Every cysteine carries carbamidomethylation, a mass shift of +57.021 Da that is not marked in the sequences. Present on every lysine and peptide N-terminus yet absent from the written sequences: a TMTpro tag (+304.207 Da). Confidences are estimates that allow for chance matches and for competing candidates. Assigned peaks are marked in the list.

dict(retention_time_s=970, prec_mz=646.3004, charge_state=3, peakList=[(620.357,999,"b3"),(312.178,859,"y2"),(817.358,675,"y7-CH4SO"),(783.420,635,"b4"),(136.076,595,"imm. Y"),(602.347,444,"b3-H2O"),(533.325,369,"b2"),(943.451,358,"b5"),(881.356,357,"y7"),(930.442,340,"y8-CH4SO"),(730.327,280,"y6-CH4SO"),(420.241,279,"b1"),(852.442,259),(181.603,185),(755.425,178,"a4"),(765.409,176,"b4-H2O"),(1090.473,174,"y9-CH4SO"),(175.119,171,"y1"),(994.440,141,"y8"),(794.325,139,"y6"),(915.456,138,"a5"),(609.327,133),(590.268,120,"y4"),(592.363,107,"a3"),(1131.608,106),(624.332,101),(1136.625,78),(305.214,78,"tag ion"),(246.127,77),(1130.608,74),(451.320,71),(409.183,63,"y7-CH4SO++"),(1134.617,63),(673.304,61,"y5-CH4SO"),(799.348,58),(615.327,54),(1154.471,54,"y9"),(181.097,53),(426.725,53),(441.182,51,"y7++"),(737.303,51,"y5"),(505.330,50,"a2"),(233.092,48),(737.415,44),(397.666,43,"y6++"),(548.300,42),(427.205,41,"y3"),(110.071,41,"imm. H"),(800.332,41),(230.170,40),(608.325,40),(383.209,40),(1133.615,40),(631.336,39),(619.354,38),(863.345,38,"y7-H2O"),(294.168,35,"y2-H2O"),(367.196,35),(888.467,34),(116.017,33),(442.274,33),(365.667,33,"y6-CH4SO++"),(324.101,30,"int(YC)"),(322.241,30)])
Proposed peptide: DLSYCLSGM(+15.99)YDHR, very high, 99%
Formula: C76[13C]7H126N20[15N]2O27S2; Theoretical neutral mass: 1935.8780 Da; Error: +0.7 ppm; Explained intensity: 81%; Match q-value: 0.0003; Precursor neutral mass: 1935.879 Da

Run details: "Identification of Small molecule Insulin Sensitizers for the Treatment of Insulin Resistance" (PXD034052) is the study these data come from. The sample derives from Mus musculus. Sample conditions: multiplex: pooled TMTpro-16plex channels of mixed experimental conditions. The protease here was trypsin. Fragment spectra were generated by HCD and measured on Orbitrap Eclipse.